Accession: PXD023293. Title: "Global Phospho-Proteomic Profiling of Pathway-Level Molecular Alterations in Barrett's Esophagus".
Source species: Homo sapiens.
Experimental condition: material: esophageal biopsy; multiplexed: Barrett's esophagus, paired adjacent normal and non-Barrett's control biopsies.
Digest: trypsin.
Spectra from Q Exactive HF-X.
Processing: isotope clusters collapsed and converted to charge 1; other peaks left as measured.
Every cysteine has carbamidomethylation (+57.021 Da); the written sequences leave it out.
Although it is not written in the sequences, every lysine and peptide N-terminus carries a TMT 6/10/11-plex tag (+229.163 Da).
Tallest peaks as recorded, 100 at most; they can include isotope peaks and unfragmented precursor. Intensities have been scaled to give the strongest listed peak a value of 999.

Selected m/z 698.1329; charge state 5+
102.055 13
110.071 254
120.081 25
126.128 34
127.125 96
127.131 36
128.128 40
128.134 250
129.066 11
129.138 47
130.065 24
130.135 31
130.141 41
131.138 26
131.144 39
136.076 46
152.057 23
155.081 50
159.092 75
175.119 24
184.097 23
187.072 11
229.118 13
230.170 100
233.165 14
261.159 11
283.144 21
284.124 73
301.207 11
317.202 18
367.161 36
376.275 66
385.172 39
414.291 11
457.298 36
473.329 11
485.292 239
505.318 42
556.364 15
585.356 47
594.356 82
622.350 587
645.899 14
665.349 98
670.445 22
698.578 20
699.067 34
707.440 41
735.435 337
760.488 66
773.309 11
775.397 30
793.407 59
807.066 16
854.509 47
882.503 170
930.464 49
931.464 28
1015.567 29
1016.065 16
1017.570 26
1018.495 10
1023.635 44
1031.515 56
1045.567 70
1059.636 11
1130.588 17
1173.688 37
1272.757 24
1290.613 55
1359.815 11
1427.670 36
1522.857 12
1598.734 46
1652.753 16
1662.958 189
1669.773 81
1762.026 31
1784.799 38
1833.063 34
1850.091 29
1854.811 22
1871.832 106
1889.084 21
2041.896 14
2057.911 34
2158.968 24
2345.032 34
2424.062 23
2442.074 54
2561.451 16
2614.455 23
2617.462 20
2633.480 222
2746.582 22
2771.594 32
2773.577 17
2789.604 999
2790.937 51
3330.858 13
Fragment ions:
102.055  immonium E
110.071  immonium H
120.081  immonium F
126.128  tag reporter
127.125  tag reporter
127.131  tag reporter
128.128  tag reporter
128.134  tag reporter
129.066  AG internal
129.138  tag reporter
130.135  tag reporter
130.141  tag reporter
131.138  tag reporter
131.144  tag reporter
136.076  immonium Y
155.081  PG internal
159.092  immonium W
187.072  GE internal
230.170  whole tag
233.165  LF-CO internal
261.159  LF internal
284.124  PGE internal
317.202  b1+
376.275  y1+
385.172  PGET internal
457.298  a3+
485.292  b3+
505.318  y2+
594.356  a4+
622.350  b4+
665.349  y3+
707.440  a5+
735.435  b5+
775.397  y4-H2O+
793.407  y4+
854.509  a6+
882.503  b6+
930.464  y5+
931.464  y5+ M+1
1017.570  a7+
1031.515  y6+
1045.567  b7+
1130.588  y7+
1290.613  y8+
1427.670  y9+
1598.734  y11+
1652.753  y12-NH3+
1669.773  y12+
1784.799  y13+
1854.811  y14-NH3+
1871.832  y14+
2057.911  y15+
2158.968  y16+
2345.032  y18+
2424.062  y19-H2O+
2442.074  y19+
Best hit: SPAHLFYPGETWSDAGNHCVTHQCEK
Estimated confidence: 0.99
Mods: only the fixed ones; Chemical formula: C147[13C]8H226N40[15N]2O46S2; Calculated monoisotopic mass: 3485.6287 Da; Share of listed intensity explained: 63%; Bonds covered: 22 of 25; Protein: Mucin-5AC (MUC5AC, P98088); Protein positions: 5459-5484; Taxon: Homo sapiens